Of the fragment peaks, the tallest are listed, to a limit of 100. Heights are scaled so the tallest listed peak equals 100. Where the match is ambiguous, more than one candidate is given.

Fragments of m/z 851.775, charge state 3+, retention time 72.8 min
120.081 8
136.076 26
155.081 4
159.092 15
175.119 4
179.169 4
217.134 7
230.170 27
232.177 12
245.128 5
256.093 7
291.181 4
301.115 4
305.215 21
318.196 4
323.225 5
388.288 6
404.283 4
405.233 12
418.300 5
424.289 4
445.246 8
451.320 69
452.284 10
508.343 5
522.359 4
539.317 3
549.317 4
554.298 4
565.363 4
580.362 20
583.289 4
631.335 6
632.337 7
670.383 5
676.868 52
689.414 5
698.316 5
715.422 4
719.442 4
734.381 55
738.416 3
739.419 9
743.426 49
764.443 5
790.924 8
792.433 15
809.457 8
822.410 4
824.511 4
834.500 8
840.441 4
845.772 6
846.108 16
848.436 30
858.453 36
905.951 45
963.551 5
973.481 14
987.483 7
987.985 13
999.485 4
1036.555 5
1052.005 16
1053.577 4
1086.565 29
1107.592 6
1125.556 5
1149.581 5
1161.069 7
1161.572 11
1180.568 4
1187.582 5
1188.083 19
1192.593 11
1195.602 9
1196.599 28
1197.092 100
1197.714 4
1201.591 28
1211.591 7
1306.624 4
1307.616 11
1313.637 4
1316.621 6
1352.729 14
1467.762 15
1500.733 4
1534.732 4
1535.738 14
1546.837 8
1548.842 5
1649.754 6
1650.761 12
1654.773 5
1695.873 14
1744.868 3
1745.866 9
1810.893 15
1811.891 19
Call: [TMTpro]-FSNRPFALDDLDDYEK[TMTpro]
ID confidence: confident
Modified residues: a TMTpro tag on the N-terminus and a TMTpro tag on K16
Formula: C103[13C]14H175N23[15N]4O36
Monoisotopic mass: 2552.3044 Da
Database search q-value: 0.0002
Source protein: Tubulin--tyrosine ligase-like protein 12 (Ttll12, Q3UDE2)
Protein positions: 490-505
Fragment annotation:
120.08 imm F
136.08 imm Y
217.13 int PF-28
245.13 int PF
305.22 intact tag
405.23 b4(2+)
424.29 a1
445.25 b5-17(2+)
451.32 y1
452.28 b1
539.32 b2
554.30 b7-17(2+)
580.36 y2
676.87 b9(2+)
734.38 b10(2+)
743.43 y3
790.92 b11(2+)
792.43 b4-17
809.46 b4
840.44 y4-18
845.77 prec-18(3+)
846.11 prec-17(3+)
848.44 b12(2+)
858.45 y4
905.95 b13(2+)
973.48 y5
987.48 b14(2+)
987.99 b14(2+) isotope
999.49 y14-17(2+)
1036.56 b6-17
1052.01 b15(2+)
1053.58 b6
1086.57 y6
1107.59 b7-17
1201.59 y7
1316.62 y8
1352.73 b9
1467.76 b10
1500.73 y10
1695.87 b12
1744.87 y12
1810.89 b13
1811.89 b13 isotope

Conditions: Sampled organism(s): Mus musculus. Sample conditions: extract: streptavidin-enriched biotinylated proteins; fraction: fraction 6. Protease used: trypsin. Fragmentation was done with HCD.